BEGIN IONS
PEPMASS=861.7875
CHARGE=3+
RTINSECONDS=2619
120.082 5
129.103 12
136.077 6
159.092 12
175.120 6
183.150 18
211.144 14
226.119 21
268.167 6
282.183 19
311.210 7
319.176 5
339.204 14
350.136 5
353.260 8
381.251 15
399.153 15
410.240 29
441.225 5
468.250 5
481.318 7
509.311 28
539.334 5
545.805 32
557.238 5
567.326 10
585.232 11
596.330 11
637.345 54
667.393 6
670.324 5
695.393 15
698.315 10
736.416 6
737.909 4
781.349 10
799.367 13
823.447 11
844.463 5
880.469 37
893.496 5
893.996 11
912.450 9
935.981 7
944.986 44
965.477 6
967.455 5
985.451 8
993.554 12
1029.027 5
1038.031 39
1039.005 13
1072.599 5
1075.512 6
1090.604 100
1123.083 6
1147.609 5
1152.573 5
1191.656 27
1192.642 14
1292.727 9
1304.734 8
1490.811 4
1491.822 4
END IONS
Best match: GAPLAVWPEGDWLTPLGSVPVHER, near certain
Molecular formula: C120H179N31O33; Theoretical neutral mass: 2582.3282 Da; From protein: MEMO1 family protein DVU_2897 (DVU_2897, Q727F8); Residues: 132-155; Protein's organism: Nitratidesulfovibrio vulgaris; Precursor neutral mass: 2582.341 Da; Residues the ladder does not order: G1-P3, P8-D11, P20-V21, H22-E23
Matched peaks: 159.092 -> W immonium, 175.120 -> y1, 183.150 -> internal PL-CO, 211.144 -> internal PL, 226.119 -> b3, 268.167 -> internal PLG, 282.183 -> internal APL, 311.210 -> a4, 319.176 -> y5^2, 339.204 -> b4, 381.251 -> internal PLAV, 399.153 -> internal PEGD, 410.240 -> b5, 441.225 -> y3, 481.318 -> a6, 509.311 -> b6, 545.805 -> y10^2, 585.232 -> internal PEGDW, 596.330 -> y11^2, 637.345 -> y5, 667.393 -> a7, 695.393 -> b7, 698.315 -> internal PEGDWL, 736.416 -> y6, 823.447 -> y7, 880.469 -> y8, 935.981 -> y17-H2O^2, 944.986 -> y17^2, 993.554 -> y9, 1029.027 -> y18-H2O^2, 1038.031 -> y18^2, 1072.599 -> y10-H2O, 1075.512 -> b11-H2O, 1090.604 -> y10, 1123.083 -> y20^2, 1191.656 -> y11, 1304.734 -> y12, 1490.811 -> y13, 1491.822 -> y13 iso1

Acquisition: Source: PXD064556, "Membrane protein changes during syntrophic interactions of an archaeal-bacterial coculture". Species in the dataset: Nitratidesulfovibrio vulgaris str. Hildenborough and Methanococcus maripaludis S2. The protease used was trypsin. The instrument was Orbitrap Exploris 480, and the fragmentation method was HCD.